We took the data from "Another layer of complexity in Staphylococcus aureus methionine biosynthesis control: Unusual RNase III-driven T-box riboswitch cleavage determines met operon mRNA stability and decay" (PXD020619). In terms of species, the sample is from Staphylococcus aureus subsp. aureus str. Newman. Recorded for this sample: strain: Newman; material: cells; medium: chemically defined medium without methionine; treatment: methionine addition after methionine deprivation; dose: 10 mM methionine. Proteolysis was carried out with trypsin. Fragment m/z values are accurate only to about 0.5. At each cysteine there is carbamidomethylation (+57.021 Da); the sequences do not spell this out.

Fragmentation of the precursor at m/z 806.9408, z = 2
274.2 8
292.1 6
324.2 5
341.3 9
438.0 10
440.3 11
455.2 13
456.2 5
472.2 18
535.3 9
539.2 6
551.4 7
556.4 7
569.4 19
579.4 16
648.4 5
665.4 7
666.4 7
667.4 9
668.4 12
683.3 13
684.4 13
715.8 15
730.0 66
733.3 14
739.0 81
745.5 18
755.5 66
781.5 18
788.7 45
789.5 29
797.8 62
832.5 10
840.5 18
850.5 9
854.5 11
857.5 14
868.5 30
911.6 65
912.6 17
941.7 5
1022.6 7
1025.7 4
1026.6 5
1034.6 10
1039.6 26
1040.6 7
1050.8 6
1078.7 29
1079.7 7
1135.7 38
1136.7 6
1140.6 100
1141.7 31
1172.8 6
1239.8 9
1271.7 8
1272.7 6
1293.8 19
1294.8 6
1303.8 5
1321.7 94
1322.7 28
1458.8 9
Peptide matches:
1) R(+10)VAIEMASPLGWHK(+8) [99%]
Mods: a heavy SILAC label on R1 and a heavy SILAC label on K14
Monoisotopic mass: 1611.8674 Da
Cleavages seen: 8 of 13
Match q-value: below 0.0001
Protein match: Transketolase (tkt, P66962)
Position in protein: 608-621
Observed mass: 1611.867 Da
Annotated peaks:
274.2,y2-H2O
292.1,y2
535.3,y4
551.4,a5
579.4,b5
648.4,y5
665.4,y12-H2O 2+
730.0,b13 2+
745.5,y6
781.5,b7
797.8,parent-H2O 2+
832.5,y7
840.5,a8
850.5,b8-H2O
868.5,b8
1034.6,y9
1078.7,b10
1079.7,b10 13C
1135.7,b11
1136.7,b11 13C
1303.8,b12-H2O
1321.7,b12
1322.7,b12 13C
1458.8,b13